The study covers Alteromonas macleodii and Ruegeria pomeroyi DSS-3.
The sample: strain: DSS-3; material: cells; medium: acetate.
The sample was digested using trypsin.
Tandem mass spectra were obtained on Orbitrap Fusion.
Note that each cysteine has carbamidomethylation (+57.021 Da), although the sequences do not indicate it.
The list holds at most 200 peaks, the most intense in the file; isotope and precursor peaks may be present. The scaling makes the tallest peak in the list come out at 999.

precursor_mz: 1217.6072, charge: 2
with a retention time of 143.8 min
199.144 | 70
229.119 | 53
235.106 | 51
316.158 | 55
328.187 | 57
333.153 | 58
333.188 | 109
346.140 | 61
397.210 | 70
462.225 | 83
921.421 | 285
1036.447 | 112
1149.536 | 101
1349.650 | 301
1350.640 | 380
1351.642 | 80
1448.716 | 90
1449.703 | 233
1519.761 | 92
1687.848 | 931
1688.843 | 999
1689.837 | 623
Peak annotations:
333.19  y3
462.23  y4
921.42  y7
1036.45  y8
1149.54  y9
1349.65  y11
1448.72  y12
1519.76  y13
1687.85  y15
199.14  b2
328.19  b3
316.16  y3-NH3
397.21  b4-H2O
229.12  internal VE
235.11  internal SF
333.15  internal FGQ
1688.84  y15+i
1689.84  y15+2i
Best hit: VVESFGQPAAVSLIDCWLETGR (99%)
Monoisotopic mass: 2433.1998 Da
Mass error: +0.0 ppm
Cleavages seen: 11 of 21
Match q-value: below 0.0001
Protein match: Pseudouridine synthase (rluD, Q5LTK6)
Residues: 237-258
Precursor neutral mass: 2433.200 Da
Residues whose order the peaks leave open: S4-Q7, P8-A9, S12-L13, C16-L18, T20-R22